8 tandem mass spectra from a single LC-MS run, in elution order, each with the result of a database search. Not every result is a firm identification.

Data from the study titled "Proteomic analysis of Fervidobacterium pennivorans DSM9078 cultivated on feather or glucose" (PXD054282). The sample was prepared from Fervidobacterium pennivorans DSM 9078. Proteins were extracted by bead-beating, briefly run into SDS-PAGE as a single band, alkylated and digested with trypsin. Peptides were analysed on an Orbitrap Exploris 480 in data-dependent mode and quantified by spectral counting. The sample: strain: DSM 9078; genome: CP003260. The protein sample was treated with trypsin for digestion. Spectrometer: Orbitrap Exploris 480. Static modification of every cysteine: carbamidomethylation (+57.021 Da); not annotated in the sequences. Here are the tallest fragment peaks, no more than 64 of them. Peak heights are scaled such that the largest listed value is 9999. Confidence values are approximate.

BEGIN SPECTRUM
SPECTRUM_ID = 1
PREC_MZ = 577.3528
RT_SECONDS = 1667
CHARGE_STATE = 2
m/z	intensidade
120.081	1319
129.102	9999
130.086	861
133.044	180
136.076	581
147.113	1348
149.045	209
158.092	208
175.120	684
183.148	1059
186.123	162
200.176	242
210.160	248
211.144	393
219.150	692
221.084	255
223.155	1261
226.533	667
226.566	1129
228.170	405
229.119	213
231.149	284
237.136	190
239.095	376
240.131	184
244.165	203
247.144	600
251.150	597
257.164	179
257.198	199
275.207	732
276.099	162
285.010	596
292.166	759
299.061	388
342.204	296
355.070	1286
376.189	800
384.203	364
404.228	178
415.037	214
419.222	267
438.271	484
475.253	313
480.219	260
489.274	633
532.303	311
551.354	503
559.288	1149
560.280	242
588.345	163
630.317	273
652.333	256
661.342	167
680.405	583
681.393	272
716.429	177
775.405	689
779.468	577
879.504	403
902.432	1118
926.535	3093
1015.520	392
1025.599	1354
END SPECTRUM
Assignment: KVFVELYKK (0.99)
Ions assigned: {"147.113": "y1", "275.207": "y2", "438.271": "y3", "551.354": "y4", "680.405": "y5", "779.468": "y6", "926.535": "y7", "1025.599": "y8", "228.170": "b2", "716.429": "b6", "879.504": "b7", "129.102": "y1-H2O", "130.086": "y1-NH3", "257.198": "y2-H2O", "210.160": "b2-H2O", "211.144": "b2-NH3", "200.176": "a2", "342.204": "internal VEL", "376.189": "internal FVE", "475.253": "internal VFVE", "489.274": "internal FVEL", "120.081": "imm. F", "136.076": "imm. Y"}

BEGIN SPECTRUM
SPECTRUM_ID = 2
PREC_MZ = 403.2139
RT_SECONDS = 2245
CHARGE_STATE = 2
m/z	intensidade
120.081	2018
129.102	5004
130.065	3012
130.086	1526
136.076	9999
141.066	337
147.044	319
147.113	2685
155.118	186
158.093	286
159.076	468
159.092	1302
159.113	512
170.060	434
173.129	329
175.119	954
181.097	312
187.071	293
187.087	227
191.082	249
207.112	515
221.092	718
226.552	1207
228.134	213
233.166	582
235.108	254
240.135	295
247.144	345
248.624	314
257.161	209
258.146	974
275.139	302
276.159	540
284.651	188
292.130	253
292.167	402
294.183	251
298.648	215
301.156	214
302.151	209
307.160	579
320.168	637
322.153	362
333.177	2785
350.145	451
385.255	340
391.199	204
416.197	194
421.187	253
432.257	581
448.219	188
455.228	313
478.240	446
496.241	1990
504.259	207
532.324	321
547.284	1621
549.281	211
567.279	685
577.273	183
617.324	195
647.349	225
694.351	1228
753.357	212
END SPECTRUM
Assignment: ASDFPIR (0.90)
Ions assigned: {"175.119": "y1", "385.255": "y3", "532.324": "y4", "647.349": "y5", "159.076": "b2", "158.093": "y1-NH3", "141.066": "b2-H2O", "120.081": "imm. F"}

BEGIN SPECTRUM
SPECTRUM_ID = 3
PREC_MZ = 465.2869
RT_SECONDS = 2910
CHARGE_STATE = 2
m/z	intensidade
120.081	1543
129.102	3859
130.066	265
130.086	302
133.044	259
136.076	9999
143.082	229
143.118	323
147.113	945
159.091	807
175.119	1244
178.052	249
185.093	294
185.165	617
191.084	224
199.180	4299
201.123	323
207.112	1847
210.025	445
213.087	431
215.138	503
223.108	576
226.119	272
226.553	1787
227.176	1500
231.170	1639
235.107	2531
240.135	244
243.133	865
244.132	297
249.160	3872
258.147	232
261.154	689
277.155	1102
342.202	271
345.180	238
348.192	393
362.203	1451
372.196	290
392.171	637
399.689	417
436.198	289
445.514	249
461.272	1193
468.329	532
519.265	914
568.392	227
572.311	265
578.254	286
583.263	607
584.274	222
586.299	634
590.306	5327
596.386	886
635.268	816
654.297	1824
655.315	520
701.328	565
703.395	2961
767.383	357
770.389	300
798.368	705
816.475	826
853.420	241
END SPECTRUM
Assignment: LLIEVTNK (0.99)
Ions assigned: {"147.113": "y1", "261.154": "y2", "362.203": "y3", "461.272": "y4", "590.306": "y5", "703.395": "y6", "816.475": "y7", "227.176": "b2", "129.102": "y1-H2O", "130.086": "y1-NH3", "244.132": "y2-NH3", "345.180": "y3-NH3", "572.311": "y5-H2O", "199.180": "a2", "342.202": "internal IEV"}
Probably mixed in: YLAFNM[+15.9949]R (2+, m/z 465.73): y1 175.119, b2 277.155, b3 348.192, y3 436.198, y4 583.263, y5 654.297, y6 767.383

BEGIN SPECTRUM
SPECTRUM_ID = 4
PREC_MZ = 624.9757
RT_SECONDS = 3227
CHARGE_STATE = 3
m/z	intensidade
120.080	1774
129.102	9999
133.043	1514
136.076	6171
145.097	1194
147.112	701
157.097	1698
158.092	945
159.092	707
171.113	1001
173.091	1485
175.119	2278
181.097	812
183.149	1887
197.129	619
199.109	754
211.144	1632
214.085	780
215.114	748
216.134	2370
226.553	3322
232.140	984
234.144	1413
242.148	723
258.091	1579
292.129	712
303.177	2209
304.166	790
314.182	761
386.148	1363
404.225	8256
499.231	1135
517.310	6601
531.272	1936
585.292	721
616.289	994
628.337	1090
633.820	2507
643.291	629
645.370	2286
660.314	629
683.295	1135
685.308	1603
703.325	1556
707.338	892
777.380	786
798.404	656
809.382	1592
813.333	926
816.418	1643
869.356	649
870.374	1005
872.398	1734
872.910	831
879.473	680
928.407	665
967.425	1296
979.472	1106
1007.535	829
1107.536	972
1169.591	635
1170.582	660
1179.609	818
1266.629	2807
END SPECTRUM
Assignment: GVVGFM[+15.9949]PPHLQTTEESK (0.99)
Ions assigned: {"147.112": "y1", "234.144": "y2", "1169.591": "y10", "585.292": "y10++", "1266.629": "y11", "633.820": "y11++", "707.338": "y12++", "809.382": "y14++", "157.097": "b2", "1179.609": "b11", "216.134": "y2-H2O", "173.091": "y3-H2O++", "777.380": "y14-CH4SO++", "129.102": "a2", "304.166": "internal VGF", "120.080": "imm. F"}

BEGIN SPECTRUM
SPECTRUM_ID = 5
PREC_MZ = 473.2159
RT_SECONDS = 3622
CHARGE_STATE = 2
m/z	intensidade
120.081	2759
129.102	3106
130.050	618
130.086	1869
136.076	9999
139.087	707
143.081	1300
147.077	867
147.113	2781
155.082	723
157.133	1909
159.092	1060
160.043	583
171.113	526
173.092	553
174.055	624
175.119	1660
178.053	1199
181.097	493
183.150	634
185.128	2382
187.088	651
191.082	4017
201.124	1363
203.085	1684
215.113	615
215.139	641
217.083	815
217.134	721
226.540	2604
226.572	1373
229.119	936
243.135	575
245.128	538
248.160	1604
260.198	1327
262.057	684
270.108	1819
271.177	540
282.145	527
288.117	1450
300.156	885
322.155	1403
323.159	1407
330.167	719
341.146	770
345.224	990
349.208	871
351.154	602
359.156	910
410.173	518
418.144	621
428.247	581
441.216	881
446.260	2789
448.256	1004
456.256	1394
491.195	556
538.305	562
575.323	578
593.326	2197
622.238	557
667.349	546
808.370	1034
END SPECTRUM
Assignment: MM[+15.9949]EFMLK (0.55); else M[+15.9949]MEFMLK (0.30)
Same sequence; the site is what is uncertain.
Ions assigned under the best match: {"147.113": "y1", "260.198": "y2", "538.305": "y4", "667.349": "y5", "129.102": "y1-H2O", "130.086": "y1-NH3", "491.195": "b4-CH4SO", "622.238": "b5-CH4SO", "441.216": "precursor-CH4SO++", "120.081": "imm. F"}

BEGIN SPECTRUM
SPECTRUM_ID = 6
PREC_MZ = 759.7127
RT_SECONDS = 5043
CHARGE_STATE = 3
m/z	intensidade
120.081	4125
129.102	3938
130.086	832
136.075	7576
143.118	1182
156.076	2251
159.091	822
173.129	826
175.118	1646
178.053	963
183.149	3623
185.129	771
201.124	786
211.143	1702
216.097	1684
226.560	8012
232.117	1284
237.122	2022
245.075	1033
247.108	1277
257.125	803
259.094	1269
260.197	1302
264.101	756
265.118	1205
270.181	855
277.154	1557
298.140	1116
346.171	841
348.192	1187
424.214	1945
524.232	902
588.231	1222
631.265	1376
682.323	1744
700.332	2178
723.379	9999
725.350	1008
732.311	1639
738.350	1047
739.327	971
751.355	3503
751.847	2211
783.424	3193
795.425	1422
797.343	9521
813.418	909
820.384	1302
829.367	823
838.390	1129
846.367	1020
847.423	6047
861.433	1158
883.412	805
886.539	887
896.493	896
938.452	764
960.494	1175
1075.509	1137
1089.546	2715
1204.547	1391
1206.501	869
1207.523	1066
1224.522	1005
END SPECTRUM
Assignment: EEIKAELM[+15.9949]DEILPM[+15.9949]LDDIK (0.90)
Ions assigned: {"260.197": "y2", "847.423": "y7", "424.214": "y7++", "960.494": "y8", "259.094": "b2", "1075.509": "b9", "1204.547": "b10", "129.102": "y1-H2O", "130.086": "y1-NH3", "783.424": "y7-CH4SO", "277.154": "b5-H2O++", "795.425": "b7-H2O"}

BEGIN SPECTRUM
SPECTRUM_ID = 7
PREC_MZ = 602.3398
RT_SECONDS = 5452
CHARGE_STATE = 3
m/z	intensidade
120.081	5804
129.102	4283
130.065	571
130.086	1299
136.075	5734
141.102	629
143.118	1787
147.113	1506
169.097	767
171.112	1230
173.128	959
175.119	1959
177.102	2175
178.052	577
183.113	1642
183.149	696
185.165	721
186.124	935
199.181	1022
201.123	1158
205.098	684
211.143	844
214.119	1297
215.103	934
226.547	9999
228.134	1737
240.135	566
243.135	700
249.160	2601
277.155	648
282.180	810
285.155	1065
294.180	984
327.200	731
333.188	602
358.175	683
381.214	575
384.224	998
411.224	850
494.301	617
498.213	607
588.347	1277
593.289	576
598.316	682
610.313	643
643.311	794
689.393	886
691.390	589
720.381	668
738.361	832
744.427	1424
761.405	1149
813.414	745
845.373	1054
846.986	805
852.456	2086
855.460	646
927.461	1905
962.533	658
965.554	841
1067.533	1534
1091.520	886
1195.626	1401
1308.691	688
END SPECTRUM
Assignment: LGINVIKSELEDLSFK (0.99)
Ions assigned: {"147.113": "y1", "294.180": "y2", "381.214": "y3", "494.301": "y4", "738.361": "y6", "1067.533": "y9", "1195.626": "y10", "598.316": "y10++", "1308.691": "y11", "761.405": "y13++", "171.112": "b2", "129.102": "y1-H2O", "130.086": "y1-NH3", "277.155": "y2-NH3", "143.118": "a2", "285.155": "internal GIN", "384.224": "internal GINV", "120.081": "imm. F"}

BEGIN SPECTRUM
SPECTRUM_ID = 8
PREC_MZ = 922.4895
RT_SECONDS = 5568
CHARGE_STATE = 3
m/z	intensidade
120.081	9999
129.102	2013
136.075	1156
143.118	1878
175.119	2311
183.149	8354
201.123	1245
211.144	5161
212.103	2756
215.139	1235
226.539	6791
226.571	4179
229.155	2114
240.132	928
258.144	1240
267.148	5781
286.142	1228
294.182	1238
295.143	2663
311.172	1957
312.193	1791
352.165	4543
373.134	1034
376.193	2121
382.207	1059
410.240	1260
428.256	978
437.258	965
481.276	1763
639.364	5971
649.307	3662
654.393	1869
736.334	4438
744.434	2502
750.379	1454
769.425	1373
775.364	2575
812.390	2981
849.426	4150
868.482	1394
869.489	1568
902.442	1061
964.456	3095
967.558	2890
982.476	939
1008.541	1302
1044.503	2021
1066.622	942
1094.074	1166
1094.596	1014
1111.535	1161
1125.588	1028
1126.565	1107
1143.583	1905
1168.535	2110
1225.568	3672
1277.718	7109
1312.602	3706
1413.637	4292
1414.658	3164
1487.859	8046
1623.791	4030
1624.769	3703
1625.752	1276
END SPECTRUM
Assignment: FFGIDGINEEGVPLPNVVVDHLKEK (0.90)
Ions assigned: {"654.393": "y5", "769.425": "y6", "868.482": "y7", "967.558": "y8", "1066.622": "y9", "1277.718": "y11", "639.364": "y11++", "1487.859": "y13", "744.434": "y13++", "1008.541": "y18++", "295.143": "b2", "352.165": "b3", "750.379": "b7", "129.102": "y1-H2O", "258.144": "y2-H2O", "267.148": "a2", "286.142": "internal GID", "311.172": "internal PNV", "373.134": "internal NEE", "410.240": "internal PNVV", "120.081": "imm. F"}